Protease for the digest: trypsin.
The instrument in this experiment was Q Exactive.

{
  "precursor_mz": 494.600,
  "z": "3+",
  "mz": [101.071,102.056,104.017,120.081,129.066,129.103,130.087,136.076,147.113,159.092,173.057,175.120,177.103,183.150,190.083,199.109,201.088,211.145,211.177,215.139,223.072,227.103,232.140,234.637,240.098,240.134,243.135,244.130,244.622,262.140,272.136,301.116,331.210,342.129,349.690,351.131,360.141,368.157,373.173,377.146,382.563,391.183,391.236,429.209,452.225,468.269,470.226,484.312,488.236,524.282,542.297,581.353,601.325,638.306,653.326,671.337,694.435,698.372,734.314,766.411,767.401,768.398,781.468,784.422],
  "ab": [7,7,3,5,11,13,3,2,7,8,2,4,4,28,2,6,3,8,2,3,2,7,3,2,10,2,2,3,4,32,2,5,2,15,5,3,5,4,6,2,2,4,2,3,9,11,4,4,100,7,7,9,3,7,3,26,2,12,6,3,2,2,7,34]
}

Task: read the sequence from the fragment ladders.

For precursor m/z 494.600 and charge 3+: neutral mass 1480.778 Da.

y ions: C-terminus first, starting mass water plus a proton (19.018):
y1 147.113: +128.095 = K
y2 262.140: +115.027 = D
y3 391.183: +129.043 = E
y4 488.236: +97.053 = P
y5 601.325: +113.089 = L/I
y6 698.372: +97.047 = P
From the last y ion up to MH+: 783.41 = unidentified residues

b series | from N-terminus | start H+ (1.007):
b2 173.057: +172.050 = a gap that could be D + G
b3 301.116: +128.059 = Q
b4 429.209: +128.093 = K
b5 542.297: +113.088 = L/I
b6 671.337: +129.040 = E
b7 784.422: +113.085 = L/I

From these steps alone: <gap 172.050>QKLELPLPEDK. Any L could be I.

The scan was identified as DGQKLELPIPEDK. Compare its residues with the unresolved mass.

172.050: DG, 172.048 by calculation
Whole peptide: calculated 1480.777 Da, measured 1480.778.

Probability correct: 99%
What each peak is: immonium Q = 101.071; immonium E = 102.056; y1-H2O = 129.103; y1-NH3 = 130.087; y1 = 147.113; b2 = 173.057; LP-CO internal = 183.150; PE-CO internal = 199.109; LP internal = 211.145; LE-CO internal = 215.139; PE internal = 227.103; LE internal = 243.135; y2-H2O = 244.130; y4 2+ = 244.622; y2 = 262.140; b3 = 301.116; PED internal = 342.129; y6 2+ = 349.690; y3-H2O = 373.173; y3 = 391.183; b4 = 429.209; y4-H2O = 470.226; KLEL internal = 484.312; y4 = 488.236; b5-H2O = 524.282; b5 = 542.297; y5 = 601.325; b6-H2O = 653.326; b6 = 671.337; y6 = 698.372; b7-H2O = 766.411; b7-NH3 = 767.401; b7 = 784.422